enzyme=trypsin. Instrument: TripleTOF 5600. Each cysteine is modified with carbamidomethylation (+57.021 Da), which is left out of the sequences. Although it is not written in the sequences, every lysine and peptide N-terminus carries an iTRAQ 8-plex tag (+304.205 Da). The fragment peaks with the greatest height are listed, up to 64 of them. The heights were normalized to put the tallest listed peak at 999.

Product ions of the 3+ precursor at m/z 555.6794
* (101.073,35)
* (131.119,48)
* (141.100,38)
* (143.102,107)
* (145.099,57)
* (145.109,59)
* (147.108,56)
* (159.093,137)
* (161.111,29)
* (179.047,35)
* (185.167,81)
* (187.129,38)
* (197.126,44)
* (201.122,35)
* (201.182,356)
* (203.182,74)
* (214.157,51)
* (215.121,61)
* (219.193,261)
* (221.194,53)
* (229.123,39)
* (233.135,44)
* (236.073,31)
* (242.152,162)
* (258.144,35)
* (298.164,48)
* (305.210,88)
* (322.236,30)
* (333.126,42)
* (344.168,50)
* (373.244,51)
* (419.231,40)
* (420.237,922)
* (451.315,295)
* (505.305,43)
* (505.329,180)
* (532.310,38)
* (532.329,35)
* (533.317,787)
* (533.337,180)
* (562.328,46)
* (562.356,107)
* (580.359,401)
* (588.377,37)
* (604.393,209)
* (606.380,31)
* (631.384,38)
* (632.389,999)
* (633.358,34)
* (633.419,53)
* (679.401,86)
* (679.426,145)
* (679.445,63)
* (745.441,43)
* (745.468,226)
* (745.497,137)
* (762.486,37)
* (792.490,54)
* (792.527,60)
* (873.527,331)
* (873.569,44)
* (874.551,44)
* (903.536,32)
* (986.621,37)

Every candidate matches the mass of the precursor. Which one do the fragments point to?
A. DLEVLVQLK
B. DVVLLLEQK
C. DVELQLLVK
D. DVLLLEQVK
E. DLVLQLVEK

Option E: DLVLQLVEK. For the b and y ions, the match counts are 3 for A, 2 for B, 2 for C, 4 for D and 9 for E.

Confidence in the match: 0.99
Labelled peaks:
b3	632.389
b1	420.237
b2	533.317
y2	580.359
b5	873.527
y1	451.315
b4	745.468
a3	604.393
a2	505.329
y3	679.426
y2-H2O	562.356
intact tag	305.210
b6	986.621
y5-NH3	903.536